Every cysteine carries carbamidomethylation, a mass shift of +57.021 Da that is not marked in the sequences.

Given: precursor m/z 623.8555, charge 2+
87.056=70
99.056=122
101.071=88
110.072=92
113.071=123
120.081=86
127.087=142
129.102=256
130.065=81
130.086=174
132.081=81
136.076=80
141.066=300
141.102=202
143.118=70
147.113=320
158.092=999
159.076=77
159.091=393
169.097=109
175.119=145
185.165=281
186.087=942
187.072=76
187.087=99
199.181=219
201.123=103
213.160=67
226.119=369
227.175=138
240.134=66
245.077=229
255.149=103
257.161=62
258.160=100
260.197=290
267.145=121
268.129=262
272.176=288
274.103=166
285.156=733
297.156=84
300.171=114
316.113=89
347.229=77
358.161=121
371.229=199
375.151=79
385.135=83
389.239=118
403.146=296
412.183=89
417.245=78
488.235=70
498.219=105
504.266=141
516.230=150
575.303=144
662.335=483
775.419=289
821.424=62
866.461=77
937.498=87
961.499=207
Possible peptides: {"IVPAQDYLSLK": "fairly confident, 90%"}
Modifications: none | Formula: C58H95N13O17 | Mass error: -0.4 ppm | Share of listed intensity explained: 15% | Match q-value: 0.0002 | Observed mass: 1245.696 Da | Residues whose order the peaks leave open: I1-V2, Q5-L8
Annotated peaks: 147.113 y1; 260.197 y2; 347.229 y3; 866.461 y7; 937.498 y8; 213.160 b2; 129.102 y1-H2O; 130.086 y1-NH3; 185.165 a2; 101.071 immonium Q; 136.076 immonium Y

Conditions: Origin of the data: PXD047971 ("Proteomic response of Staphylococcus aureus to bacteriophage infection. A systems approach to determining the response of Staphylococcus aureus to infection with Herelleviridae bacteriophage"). The specimen is from Staphylococcus aureus. Digestion enzyme: trypsin. Run on Q Exactive HF.